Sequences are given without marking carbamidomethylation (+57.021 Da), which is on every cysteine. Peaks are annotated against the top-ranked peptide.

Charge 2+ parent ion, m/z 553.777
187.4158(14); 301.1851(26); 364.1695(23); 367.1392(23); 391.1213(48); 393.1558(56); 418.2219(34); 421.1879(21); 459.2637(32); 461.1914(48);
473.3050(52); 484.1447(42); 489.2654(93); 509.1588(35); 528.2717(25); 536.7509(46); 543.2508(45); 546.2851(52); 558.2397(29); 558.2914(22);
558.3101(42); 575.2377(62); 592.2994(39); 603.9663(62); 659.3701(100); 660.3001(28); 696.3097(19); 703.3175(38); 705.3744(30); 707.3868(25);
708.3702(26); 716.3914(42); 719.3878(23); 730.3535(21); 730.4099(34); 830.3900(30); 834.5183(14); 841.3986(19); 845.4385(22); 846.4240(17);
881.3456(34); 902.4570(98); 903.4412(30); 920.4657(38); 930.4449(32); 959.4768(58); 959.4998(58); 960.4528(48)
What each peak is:
  301.1851 y3
  459.2637 y5
  546.2851 y6
  659.3701 y7
  716.3914 y8
  845.4385 y9
  902.4570 y10
  959.4768 y11
  960.4528 b11
  528.2717 y6-H2O
  543.2508 b6-H2O
Ranking:
1. FGGEGLSGTGPK [99%]
PTMs: none
Theoretical neutral mass: 1105.5404 Da
Share of listed intensity explained: 29%
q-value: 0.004
Measured neutral mass: 1105.539 Da
Termini: one end was not made by the enzyme
Order not fixed by the main ion series: G8-T9, G10-P11

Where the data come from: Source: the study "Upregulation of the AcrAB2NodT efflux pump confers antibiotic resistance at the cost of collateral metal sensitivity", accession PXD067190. organism=Caulobacter vibrioides. The sample: material: whole cells (total protein fraction). Protease: trypsin. Note that the instrument was timsTOF Pro.